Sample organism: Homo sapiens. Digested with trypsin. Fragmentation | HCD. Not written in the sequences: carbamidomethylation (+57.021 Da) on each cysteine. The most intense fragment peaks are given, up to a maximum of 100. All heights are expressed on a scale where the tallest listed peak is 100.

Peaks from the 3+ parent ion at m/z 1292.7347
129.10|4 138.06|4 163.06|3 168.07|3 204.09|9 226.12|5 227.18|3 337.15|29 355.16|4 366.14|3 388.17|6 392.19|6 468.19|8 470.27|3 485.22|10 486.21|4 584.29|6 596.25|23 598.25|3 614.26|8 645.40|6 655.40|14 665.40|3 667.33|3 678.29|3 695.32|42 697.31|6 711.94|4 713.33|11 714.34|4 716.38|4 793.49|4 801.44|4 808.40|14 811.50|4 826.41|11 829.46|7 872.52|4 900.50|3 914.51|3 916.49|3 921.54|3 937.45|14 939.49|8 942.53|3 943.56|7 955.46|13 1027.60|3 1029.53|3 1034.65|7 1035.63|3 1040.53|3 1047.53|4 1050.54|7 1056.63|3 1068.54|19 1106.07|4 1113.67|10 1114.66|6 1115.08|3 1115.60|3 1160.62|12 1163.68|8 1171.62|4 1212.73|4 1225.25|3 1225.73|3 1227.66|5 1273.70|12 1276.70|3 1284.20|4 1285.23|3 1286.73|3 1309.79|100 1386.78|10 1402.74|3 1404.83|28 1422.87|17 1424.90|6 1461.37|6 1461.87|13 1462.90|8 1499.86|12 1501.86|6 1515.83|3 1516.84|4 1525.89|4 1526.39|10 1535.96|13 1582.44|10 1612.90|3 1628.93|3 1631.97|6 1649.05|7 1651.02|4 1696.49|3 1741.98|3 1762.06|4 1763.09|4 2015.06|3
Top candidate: EPQMQVLELPYVNNKLSMIILLPVGIANLKQIEK - 99%
Theoretical neutral mass: 3875.1668 Da; Precursor mass error: +4.0 ppm; From protein: Serpin B11 (SERPINB11, Q96P15); Residues: 228-261; Species: Homo sapiens; Neutral mass: 3875.182 Da
Fragment assignments:
- y1-H2O, 129.10
- int. PQ, 226.12
- int. II, 227.18
- b3-H2O, 337.15
- b3, 355.16
- int. QMQ, 388.17
- b4-H2O, 468.19
- int. PQMQ, 485.22
- int. PQMQV, 584.29
- b5-H2O, 596.25
- b5, 614.26
- y5, 645.40
- y12(2+), 655.40
- b6-H2O, 695.32
- y13(2+), 711.94
- b6, 713.33
- int. PYVNNK, 716.38
- b7-H2O, 808.40
- b7, 826.41
- y7, 872.52
- b8-H2O, 937.45
- y8, 943.56
- b8, 955.46
- b9-H2O, 1050.54
- b9, 1068.54
- b19-NH3(2+), 1106.07
- y10, 1113.67
- y11, 1212.73
- y22(2+), 1225.25
- b21(2+), 1227.66
- b22(2+), 1284.20
- prec-H2O(3+), 1286.73
- y12, 1309.79
- y25(2+), 1404.83
- y13, 1422.87
- y26(2+), 1461.37
- y26(2+) iso1, 1461.87
- y27(2+), 1525.89
- y27(2+) iso1, 1526.39
- y14, 1535.96
- y28(2+), 1582.44
- y29(2+), 1631.97
- y15, 1649.05